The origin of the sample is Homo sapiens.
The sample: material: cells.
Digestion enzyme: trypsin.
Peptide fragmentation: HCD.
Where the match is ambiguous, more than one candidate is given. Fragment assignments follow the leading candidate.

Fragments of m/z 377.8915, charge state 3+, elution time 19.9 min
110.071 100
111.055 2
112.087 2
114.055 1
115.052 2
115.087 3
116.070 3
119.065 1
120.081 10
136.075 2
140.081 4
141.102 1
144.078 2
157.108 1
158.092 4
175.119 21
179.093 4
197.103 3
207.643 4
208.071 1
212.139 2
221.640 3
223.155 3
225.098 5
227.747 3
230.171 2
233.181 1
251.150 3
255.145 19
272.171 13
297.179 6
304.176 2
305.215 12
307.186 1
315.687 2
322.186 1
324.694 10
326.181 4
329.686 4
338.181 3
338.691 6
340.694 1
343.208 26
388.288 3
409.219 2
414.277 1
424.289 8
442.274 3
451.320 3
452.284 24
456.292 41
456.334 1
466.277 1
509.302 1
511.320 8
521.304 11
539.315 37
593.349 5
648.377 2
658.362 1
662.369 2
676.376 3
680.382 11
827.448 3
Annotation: 175.119 = y1 +R; 272.171 = y2 +P; 343.208 = y3 +A; 456.292 = y4 +L; 593.349 = y5 +H; 297.179 = y5(2+); 680.382 = y6 +S; 340.694 = y6(2+); 452.284 = b1 +[+304.2071]-F; 539.315 = b2 +S; 676.376 = b3 +H; 338.691 = b3(2+); 157.108 = y1-18; 158.092 = y1-17; 255.145 = y2-17; 326.181 = y3-17; 662.369 = y6-18; 521.304 = b2-18; 658.362 = b3-18; 329.686 = b3-18(2+); 424.289 = a1; 511.320 = a2; 648.377 = a3; 197.103 = internal SH-28; 223.155 = internal HL-28; 225.098 = internal SH; 251.150 = internal HL; 322.186 = internal HLA; 338.181 = internal SHL; 409.219 = internal SHLA; 110.071 = imm H; 112.087 = imm R-17; 120.081 = imm F; 305.215 = cleaved tag
Call: [+304.2071]-FSHLAPR (0.99)
Calculated monoisotopic mass: 1130.6521 Da
Precursor error: +0.5 ppm
Explained intensity: 85%
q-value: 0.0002
Observed mass: 1130.653 Da